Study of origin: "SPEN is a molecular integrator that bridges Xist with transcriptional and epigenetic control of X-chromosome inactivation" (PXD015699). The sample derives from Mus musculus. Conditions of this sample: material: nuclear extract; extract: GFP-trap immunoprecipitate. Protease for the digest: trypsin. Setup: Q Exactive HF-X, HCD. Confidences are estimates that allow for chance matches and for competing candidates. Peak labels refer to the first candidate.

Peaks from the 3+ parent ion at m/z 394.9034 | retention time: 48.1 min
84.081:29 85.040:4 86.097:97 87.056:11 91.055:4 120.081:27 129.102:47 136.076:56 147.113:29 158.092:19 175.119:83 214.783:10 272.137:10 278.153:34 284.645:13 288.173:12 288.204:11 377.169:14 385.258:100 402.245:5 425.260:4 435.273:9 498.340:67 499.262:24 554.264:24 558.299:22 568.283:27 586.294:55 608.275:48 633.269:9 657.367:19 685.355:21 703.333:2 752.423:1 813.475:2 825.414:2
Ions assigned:
* 86.097 = Imm-L/I
* 87.056 = Imm-N
* 158.092 = y1-NH3
* 175.119 = y1
* 272.137 = b2
* 284.645 = b5-H2O++
* 288.204 = y2
* 385.258 = y3
* 498.340 = y4
* 499.262 = b4
* 558.299 = a5
* 568.283 = b5-H2O
* 586.294 = b5
* 657.367 = a6
* 685.355 = b6
Putative peptide: RDLNSVLPLR, secure
PTMs: none | Bond coverage: 7 of 9 | Source protein: Poly(A) RNA polymerase GLD2 (Tent2, Q91YI6) | Protein's organism: Mus musculus | Measured neutral mass: 1181.688 Da